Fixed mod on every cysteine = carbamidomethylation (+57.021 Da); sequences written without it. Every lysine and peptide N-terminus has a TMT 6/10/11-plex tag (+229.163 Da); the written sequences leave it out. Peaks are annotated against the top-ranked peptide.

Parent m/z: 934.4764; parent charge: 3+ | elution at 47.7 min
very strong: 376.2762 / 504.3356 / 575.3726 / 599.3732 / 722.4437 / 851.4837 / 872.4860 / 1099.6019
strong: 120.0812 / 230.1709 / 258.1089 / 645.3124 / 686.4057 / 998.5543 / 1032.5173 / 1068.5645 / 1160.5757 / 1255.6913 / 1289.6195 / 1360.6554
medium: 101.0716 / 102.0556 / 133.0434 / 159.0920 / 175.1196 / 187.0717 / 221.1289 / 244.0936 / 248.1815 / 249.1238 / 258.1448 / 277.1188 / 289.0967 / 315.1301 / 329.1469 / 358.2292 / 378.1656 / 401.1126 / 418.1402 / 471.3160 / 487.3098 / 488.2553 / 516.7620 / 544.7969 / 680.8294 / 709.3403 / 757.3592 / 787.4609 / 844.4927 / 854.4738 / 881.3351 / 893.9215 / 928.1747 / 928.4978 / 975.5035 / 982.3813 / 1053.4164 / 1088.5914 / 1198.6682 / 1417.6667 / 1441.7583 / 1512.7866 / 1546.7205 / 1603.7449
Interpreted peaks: 376.2762 = y1 | 504.3356 = y2 | 575.3726 = y3 | 722.4437 = y4 | 851.4837 = y5 | 998.5543 = y6 | 1099.6019 = y7 | 1198.6682 = y8 | 1255.6913 = y9 | 1441.7583 = y11 | 1512.7866 = y12 | 358.2292 = b1 | 471.3160 = b2 | 599.3732 = b3 | 686.4057 = b4 | 872.4860 = b5 | 1032.5173 = b6 | 1160.5757 = b7 | 1289.6195 = b8 | 1360.6554 = b9 | 1417.6667 = b10 | 1546.7205 = b11 | 1603.7449 = b12 | 487.3098 = y2-NH3 | 854.4738 = b5-H2O | 844.4927 = a5 | 187.0717 = int(GE) | 221.1289 = int(TF-CO) | 244.0936 = int(GEG) | 249.1238 = int(TF) | 258.1089 = int(QE) | 258.1448 = int(GVT) | 277.1188 = int(FE) | 289.0967 = int(CQ) | 315.1301 = int(AGEG) | 329.1469 = int(QEA) | 378.1656 = int(TFE) | 418.1402 = int(CQE) | 101.0716 = imm(Q) | 102.0556 = imm(E) | 120.0812 = imm(F) | 133.0434 = imm(C(cam)) | 159.0920 = imm(W) | 230.1709 = tag ion
Candidate: QLQSWCQEAGEGVTFEFAQK
Reliability: 0.99
Modifications: only the fixed ones; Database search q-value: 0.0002; Residues whose order the peaks leave open: none

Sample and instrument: Sample from Rattus norvegicus. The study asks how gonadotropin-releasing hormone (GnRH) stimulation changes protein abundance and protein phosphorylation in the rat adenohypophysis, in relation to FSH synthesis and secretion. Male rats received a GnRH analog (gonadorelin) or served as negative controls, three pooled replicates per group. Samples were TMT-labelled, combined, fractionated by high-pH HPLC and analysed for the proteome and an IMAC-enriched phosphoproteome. The sample: material: adenohypophysis; multiplexed conditions: negative control and GnRH (gonadorelin) treated. Digestion of the proteins employed trypsin. How were the spectra acquired? On Q Exactive HF, using HCD.